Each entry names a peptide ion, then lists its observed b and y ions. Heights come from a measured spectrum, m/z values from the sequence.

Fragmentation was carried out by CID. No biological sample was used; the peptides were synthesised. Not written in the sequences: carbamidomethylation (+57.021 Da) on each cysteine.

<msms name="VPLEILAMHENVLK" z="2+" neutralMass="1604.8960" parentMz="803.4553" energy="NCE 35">
<mz_values>1506.8348 1459.7977 1409.7821 1346.7137 1296.6980 1247.6453 1167.6554 1133.6023 1054.5714 1004.5598 941.4873 870.4502 867.5009 753.9211 739.4097 736.4603 730.4025 705.3947 673.8605 665.4232 648.8527 624.3263 602.3508 584.3314 567.3048 552.3392 473.3082 471.2473 439.2551 359.2653 310.2125 260.1969</mz_values>
<intensity_values>1 13 5 17 9 6 17 12 40 11 49 30 10 30 100 15 10 9 26 16 20 20 16 7 6 12 21 3 12 3 4 5</intensity_values>
<assignment>"y13" "b13" "y12" "b12" "y11" "b11" "y10" "b10" "y9" "b9" "y8" "y7" "b8" "y13^2+" "y6" "b7" "b13^2+" "y12^2+" "b12^2+" "b6" "y11^2+" "b11^2+" "y5" "y10^2+" "b10^2+" "b5" "y4" "y8^2+" "b4" "y3" "b3" "y2"</assignment>
</msms>

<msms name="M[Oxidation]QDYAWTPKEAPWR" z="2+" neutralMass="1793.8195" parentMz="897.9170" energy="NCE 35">
<mz_values>1647.7914 1620.7151 1519.7328 1404.7059 1337.5830 1266.5459 1241.6426 1170.6055 1137.5034 1009.4084 984.5261 912.3557 883.4785 824.3994 811.3079 786.4257 760.3701 717.8215 702.8566 669.2952 658.3307 625.2286 621.3250 569.2553 554.1915 529.2881 492.7667 458.2510 442.2429 391.1282 361.1983 276.1013</mz_values>
<intensity_values>1 3 6 16 9 20 29 49 1 1 66 10 100 4 11 4 12 1 38 1 12 10 5 1 8 35 1 16 1 10 1 4</intensity_values>
<assignment>"y13" "b13" "y12" "y11" "b11" "b10" "y10" "y9" "b9" "b8" "y8" "b7" "y7" "y13^2+" "b6" "y6" "y12^2+" "b12^2+" "y11^2+" "b11^2+" "y5" "b5" "y10^2+" "b9^2+" "b4" "y4" "y8^2+" "y3" "y7^2+" "b3" "y2" "b2"</assignment>
</msms>

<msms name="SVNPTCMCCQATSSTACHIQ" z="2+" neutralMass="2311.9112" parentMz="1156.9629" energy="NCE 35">
<mz_values>1916.7064 1915.7224 1814.6747 1756.6758 1685.6387 1654.6440 1584.5909 1523.6035 1497.5590 1410.5269 1363.5729 1309.4792 1238.4421 1203.5422 1113.4469 1110.3835 1075.4836 1004.4466 950.3528 903.3989 816.3669 790.3222 762.3054 729.3348 682.2901 659.2817 628.2872 602.2748 557.2501 538.2455 499.2511 398.2034 397.2194</mz_values>
<intensity_values>7 4 35 9 8 42 9 54 16 24 41 28 17 19 4 22 82 100 16 93 48 11 1 32 1 9 28 1 22 1 4 1 8</intensity_values>
<assignment>"b17" "y16" "y15" "b16" "b15" "y14" "b14" "y13" "b13" "b12" "y12" "b11" "b10" "y11" "y19^2+" "b9" "y10" "y9" "b8" "y8" "y7" "b7" "y13^2+" "y6" "y12^2+" "b6" "y5" "y11^2+" "y4" "y10^2+" "b5" "b4" "y3"</assignment>
</msms>

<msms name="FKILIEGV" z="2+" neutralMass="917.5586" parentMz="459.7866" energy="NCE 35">
<mz_values>801.4869 771.4974 744.4655 643.4025 615.4229 530.3184 502.3388 417.2344 401.2471 389.2547 386.2524 372.7364 308.2151 304.1503 276.1707 251.6730 175.1077</mz_values>
<intensity_values>23 5 70 100 94 17 93 95 10 15 2 4 1 36 69 1 26</intensity_values>
<assignment>"b7" "y7" "b6" "y6" "b5" "y5" "b4" "y4" "b7^2+" "b3" "y7^2+" "b6^2+" "b5^2+" "y3" "b2" "b4^2+" "y2"</assignment>
</msms>

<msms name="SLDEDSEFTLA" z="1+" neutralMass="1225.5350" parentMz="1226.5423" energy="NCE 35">
<mz_values>1139.5103 1137.4946 1026.4263 1024.4105 923.3629 911.3993 782.3567 776.2945 667.3297 647.2519 580.2977 560.2198 451.2551 445.1929</mz_values>
<intensity_values>1 100 1 39 25 1 1 11 1 4 2 12 1 1</intensity_values>
<assignment>"y10" "b10" "y9" "b9" "b8" "y8" "y7" "b7" "y6" "b6" "y5" "b5" "y4" "b4"</assignment>
</msms>

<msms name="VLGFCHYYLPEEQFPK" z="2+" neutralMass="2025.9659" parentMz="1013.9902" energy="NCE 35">
<mz_values>1814.8207 1783.8148 1757.7992 1636.7465 1610.7308 1508.6879 1450.7002 1379.6453 1313.6412 1250.6027 1153.5499 1150.5779 1040.4658 987.5146 940.9374 907.9140 892.4111 879.4033 877.4025 874.4305 818.8768 805.8690 777.3777 754.8476 725.8537 714.3392 690.3263 657.3243 648.3351 625.8050 577.2803 577.2786 520.7366 519.2925 494.2609 417.2496 391.2340</mz_values>
<intensity_values>1 21 1 7 5 7 18 7 31 1 81 46 27 34 1 18 4 10 34 100 3 10 2 1 4 16 1 1 10 1 2 2 2 6 1 1 5</intensity_values>
<assignment>"y14" "b14" "y13" "b13" "y12" "b12" "y11" "b11" "y10" "b10" "b9" "y9" "b8" "y8" "b15^2+" "y14^2+" "b14^2+" "y13^2+" "b7" "y7" "b13^2+" "y12^2+" "y6" "b12^2+" "y11^2+" "b6" "b11^2+" "y10^2+" "y5" "b10^2+" "b5" "b9^2+" "b8^2+" "y4" "y8^2+" "b4" "y3"</assignment>
</msms>

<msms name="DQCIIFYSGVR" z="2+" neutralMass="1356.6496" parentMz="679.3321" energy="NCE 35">
<mz_values>1183.5452 1114.5714 1084.4768 1027.4553 954.5407 940.4233 841.4567 777.3600 728.3726 630.2916 621.8186 581.3042 557.7893 517.2075 477.7740 418.2408 404.1234 331.2088 291.1557 274.1874 244.0928</mz_values>
<intensity_values>14 42 3 23 31 25 100 31 99 59 3 46 10 42 1 39 27 19 1 4 12</intensity_values>
<assignment>"b10" "y9" "b9" "b8" "y8" "b7" "y7" "b6" "y6" "b5" "y10^2+" "y5" "y9^2+" "b4" "y8^2+" "y4" "b3" "y3" "y5^2+" "y2" "b2"</assignment>
</msms>